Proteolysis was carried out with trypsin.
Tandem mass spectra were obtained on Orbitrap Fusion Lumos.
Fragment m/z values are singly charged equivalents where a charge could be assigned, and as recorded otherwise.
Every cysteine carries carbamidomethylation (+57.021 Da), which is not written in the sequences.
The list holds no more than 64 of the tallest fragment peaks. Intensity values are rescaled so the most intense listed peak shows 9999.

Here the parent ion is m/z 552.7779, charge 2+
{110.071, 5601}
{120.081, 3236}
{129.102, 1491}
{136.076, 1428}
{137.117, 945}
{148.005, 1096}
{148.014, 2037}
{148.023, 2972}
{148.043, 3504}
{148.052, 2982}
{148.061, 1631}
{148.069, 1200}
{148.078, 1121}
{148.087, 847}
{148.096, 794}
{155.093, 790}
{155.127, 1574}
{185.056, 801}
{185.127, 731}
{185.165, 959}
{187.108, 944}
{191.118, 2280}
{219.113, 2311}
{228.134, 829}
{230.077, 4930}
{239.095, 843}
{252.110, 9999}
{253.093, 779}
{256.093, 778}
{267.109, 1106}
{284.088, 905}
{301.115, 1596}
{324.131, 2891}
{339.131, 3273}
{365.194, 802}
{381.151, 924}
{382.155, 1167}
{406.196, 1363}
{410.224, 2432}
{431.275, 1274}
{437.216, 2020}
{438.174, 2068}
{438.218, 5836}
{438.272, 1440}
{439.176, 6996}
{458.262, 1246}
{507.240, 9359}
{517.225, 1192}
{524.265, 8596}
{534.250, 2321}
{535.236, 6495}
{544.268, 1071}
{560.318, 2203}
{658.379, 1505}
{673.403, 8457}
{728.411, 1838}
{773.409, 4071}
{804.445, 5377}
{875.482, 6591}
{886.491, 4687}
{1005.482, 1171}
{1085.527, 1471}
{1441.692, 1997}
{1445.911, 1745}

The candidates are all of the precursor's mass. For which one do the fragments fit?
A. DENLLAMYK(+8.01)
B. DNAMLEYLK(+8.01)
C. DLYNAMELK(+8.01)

B, i.e. DNAMLEYLK(+8.01).

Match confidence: very strong, 99%
Fragment annotation:
  155.127 y1
  431.275 y3
  560.318 y4
  673.403 y5
  804.445 y6
  875.482 y7
  230.077 b2
  301.115 b3
  137.117 y1-H2O
  284.088 b3-NH3
  544.268 precursor-NH3(2+)
  406.196 internal-LEY
  136.076 immonium Y